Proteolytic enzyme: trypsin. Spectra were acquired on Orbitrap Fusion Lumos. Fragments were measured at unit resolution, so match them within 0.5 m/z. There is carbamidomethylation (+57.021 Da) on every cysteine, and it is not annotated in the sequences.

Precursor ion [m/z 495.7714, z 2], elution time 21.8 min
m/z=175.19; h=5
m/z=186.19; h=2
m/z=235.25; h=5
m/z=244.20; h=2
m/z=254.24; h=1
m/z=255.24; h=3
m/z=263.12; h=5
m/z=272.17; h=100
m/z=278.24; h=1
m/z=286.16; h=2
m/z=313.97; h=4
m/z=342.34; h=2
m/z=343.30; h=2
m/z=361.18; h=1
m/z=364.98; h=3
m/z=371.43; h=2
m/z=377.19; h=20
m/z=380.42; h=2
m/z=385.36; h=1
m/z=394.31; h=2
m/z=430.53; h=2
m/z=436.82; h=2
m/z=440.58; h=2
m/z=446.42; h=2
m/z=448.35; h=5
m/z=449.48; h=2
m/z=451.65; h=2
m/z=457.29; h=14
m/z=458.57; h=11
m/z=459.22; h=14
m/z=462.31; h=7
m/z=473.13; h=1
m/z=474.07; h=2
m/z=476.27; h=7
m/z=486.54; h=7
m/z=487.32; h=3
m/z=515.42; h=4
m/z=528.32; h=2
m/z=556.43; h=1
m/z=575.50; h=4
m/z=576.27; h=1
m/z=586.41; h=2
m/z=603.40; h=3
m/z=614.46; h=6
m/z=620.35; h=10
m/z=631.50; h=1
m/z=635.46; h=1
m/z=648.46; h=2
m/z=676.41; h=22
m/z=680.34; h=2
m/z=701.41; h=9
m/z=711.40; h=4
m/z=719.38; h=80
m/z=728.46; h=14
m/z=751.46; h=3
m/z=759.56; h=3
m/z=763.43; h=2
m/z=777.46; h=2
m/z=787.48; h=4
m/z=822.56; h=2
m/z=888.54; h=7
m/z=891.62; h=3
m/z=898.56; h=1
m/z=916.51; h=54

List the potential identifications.
VYNVKDPR, very strong

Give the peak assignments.
- y2+, 272.17
- b6+, 719.38
- b3+, 377.19
- b4-NH3+, 459.22
- y6+, 728.46
- b6-H2O+, 701.41
- b4+, 476.27
- y5+, 614.46
- a2+, 235.25
- b2+, 263.12
- y1+, 175.19
- y4+, 515.42
- y6-NH3+, 711.40
- y2-NH3+, 255.24
- y7+, 891.62
- y7++, 446.42
- b5-H2O+, 586.41

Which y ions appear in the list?
y1, y2, y4, y5, y6 and y7.

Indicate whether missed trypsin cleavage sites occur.
The peptide has 1, after K5.